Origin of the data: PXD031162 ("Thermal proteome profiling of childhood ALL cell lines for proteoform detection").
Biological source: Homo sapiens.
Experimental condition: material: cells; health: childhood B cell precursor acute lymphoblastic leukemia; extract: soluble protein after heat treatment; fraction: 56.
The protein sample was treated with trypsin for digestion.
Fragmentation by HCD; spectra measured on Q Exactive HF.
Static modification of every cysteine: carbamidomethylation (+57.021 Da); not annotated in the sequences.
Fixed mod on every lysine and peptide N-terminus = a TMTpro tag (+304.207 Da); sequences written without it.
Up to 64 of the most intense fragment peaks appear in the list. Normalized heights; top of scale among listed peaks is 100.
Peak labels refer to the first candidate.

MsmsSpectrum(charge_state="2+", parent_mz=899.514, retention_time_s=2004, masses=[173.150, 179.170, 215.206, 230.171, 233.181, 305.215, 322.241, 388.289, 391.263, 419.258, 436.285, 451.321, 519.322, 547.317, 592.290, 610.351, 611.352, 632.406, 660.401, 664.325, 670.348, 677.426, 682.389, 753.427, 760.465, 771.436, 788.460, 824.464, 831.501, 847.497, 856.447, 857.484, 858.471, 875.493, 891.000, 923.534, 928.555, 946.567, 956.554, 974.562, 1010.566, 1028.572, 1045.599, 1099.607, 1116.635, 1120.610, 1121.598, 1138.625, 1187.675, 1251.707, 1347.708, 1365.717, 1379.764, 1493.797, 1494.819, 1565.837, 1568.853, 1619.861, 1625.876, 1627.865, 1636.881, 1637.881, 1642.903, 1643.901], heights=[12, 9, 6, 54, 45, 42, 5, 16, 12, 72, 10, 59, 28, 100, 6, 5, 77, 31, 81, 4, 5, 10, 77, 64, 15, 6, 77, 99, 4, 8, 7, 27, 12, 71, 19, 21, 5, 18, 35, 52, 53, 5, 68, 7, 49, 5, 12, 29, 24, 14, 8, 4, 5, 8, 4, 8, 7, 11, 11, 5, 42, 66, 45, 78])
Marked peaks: whole tag at 305.215, a1 at 391.263, b1 at 419.258, y1 at 451.321, a2 at 519.322, b2 at 547.317, y2 at 611.352, a3 at 632.406, b3 at 660.401, y3 at 682.389, y4 at 753.427, a4 at 760.465, b4-NH3 at 771.436, b4 at 788.460, y5 at 824.464, a5 at 847.497, b5-H2O at 857.484, b5-NH3 at 858.471, b5 at 875.493, precursor-NH3^2 at 891.000, y6 at 923.534, a6 at 946.567, b6-H2O at 956.554, b6 at 974.562, y7 at 1010.566, b7-NH3 at 1028.572, b7 at 1045.599, b8-NH3 at 1099.607, b8 at 1116.635, y8-H2O at 1120.610, y8-NH3 at 1121.598, y8 at 1138.625, b9 at 1187.675, y9 at 1251.707, b10 at 1347.708, y10 at 1379.764
Top candidate: NQLQSVAAACK
Probability correct: 99%
Modified residues: only the fixed ones
Elemental formula: C64[13C]14H134N18[15N]4O23S
Calculated monoisotopic mass: 1797.0064 Da
Cleavages seen: 10 of 10
From protein: E3 ubiquitin-protein ligase UBR4 (UBR4, Q5T4S7)
Location: 95-105
Measured neutral mass: 1797.013 Da